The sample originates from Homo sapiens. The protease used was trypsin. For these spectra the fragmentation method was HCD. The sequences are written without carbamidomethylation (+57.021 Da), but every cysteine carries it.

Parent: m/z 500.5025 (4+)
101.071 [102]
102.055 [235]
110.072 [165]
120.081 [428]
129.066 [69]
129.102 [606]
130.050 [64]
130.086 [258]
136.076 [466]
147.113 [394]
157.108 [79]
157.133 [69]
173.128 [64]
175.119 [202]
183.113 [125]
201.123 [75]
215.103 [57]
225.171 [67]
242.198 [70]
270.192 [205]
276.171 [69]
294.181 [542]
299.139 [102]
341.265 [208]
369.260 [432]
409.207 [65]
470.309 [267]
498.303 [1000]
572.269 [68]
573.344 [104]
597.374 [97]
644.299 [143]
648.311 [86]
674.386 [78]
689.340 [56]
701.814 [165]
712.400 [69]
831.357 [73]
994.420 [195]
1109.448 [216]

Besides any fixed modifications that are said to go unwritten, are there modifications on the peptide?
No, none.

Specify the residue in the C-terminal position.
Lysine, K.

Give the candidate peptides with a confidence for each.
1. RLVEVDSSRQQEYDFK - 99%

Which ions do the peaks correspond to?
498.30 → b4
129.10 → y1-H2O
294.18 → y2
136.08 → Y immonium
369.26 → b3
120.08 → F immonium
147.11 → y1
470.31 → a4
130.09 → y1-NH3
102.06 → E immonium
341.27 → a3
270.19 → b2
701.81 → y11++
644.30 → y10++
101.07 → Q immonium
597.37 → b5
242.20 → a2
712.40 → b6
276.17 → y2-H2O
572.27 → y4
409.21 → y3
215.10 → internal VD

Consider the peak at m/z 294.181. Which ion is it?
m/z 294.181 is due to y2, that is, the last 2 residues (FK), charge 1+.

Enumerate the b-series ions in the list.
b2, b3, b4, b5 and b6.